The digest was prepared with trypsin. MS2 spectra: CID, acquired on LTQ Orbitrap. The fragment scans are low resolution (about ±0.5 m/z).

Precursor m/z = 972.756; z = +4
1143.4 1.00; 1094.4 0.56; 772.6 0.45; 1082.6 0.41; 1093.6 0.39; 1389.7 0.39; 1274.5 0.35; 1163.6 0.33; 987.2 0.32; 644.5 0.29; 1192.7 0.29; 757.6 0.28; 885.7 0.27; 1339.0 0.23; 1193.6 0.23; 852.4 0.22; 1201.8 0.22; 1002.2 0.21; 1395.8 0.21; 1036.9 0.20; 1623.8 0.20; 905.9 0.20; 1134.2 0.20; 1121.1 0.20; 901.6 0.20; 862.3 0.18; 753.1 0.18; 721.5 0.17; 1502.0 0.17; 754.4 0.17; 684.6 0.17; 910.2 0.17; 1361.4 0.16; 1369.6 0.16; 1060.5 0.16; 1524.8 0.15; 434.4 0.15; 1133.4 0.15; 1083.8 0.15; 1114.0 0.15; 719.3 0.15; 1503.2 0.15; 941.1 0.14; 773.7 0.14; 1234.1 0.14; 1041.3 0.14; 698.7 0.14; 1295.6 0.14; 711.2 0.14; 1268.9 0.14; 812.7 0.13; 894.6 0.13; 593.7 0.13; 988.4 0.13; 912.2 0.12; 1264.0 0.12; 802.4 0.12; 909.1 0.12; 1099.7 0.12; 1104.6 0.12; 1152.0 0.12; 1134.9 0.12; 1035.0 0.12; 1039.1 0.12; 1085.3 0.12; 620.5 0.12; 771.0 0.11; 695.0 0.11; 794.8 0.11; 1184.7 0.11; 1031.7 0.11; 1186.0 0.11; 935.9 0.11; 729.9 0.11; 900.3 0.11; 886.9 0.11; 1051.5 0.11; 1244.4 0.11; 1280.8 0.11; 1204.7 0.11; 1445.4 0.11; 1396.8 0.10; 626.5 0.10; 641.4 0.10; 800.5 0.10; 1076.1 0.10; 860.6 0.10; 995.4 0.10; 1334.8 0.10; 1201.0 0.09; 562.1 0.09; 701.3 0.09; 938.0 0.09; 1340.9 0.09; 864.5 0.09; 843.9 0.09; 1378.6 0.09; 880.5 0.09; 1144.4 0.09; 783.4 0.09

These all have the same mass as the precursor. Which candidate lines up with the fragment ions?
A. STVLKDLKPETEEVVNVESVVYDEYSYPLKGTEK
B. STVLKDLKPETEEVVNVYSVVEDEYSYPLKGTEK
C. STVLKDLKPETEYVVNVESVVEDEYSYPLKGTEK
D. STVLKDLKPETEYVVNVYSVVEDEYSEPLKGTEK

Choice D, STVLKDLKPETEYVVNVYSVVEDEYSEPLKGTEK.

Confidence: probable, 90%
Marked peaks:
434.4 y_4
626.5 b_6-H2O
644.5 b_6
753.1 b_13²⁺
757.6 b_7
772.6 y_7
773.7 y_7 iso1
812.7 y_14²⁺
885.7 b_8
901.6 y_8
909.1 b_16²⁺
987.2 y_17²⁺
1036.9 y_18²⁺
1082.6 y_28³⁺
1093.6 y_19²⁺
1133.4 b_20²⁺
1143.4 y_20²⁺
1163.6 y_30³⁺
1192.7 y_21²⁺
1274.5 y_22²⁺
1280.8 y_11
1339.0 y_23²⁺
1395.8 y_12
1396.8 y_12 iso1
1524.8 y_13
1623.8 y_14